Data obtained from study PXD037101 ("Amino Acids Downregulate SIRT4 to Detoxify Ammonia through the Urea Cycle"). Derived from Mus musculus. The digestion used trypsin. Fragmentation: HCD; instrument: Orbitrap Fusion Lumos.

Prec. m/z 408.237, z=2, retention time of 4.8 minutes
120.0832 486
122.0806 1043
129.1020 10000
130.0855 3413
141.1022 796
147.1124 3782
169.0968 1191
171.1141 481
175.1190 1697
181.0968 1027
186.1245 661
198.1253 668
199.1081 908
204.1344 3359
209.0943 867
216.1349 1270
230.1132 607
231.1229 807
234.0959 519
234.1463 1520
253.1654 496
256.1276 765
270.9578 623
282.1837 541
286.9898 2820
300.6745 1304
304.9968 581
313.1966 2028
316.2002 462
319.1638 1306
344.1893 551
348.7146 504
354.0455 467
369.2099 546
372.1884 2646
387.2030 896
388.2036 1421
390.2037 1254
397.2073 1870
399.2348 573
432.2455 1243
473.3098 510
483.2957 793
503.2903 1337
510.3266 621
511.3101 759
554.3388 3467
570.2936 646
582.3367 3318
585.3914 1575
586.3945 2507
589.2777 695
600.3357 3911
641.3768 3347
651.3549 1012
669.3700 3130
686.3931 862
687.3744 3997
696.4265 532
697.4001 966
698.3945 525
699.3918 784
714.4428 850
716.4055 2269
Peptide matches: {"KSPALDGK": "90%"}
Formula: C35H62N10O12
Matched intensity: 50%
Bonds covered: 7 of 7
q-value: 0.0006
Stretches of unproven order: none
Identified fragments: 129.10 is y1-H2O, 687.37 is y7, 600.34 is y6, 147.11 is y1, 130.09 is y1-NH3, 204.13 is y2, 582.34 is y6-H2O, 669.37 is b7, 397.21 is int(PALD), 503.29 is y5, 319.16 is y3, 300.67 is y6^2+, 216.13 is b2, 432.25 is y4, 651.35 is b7-H2O, 199.11 is b2-NH3, 198.13 is b2-H2O, 186.12 is y2-H2O, 399.23 is p-H2O^2+, 344.19 is y7^2+, 282.18 is int(PAL)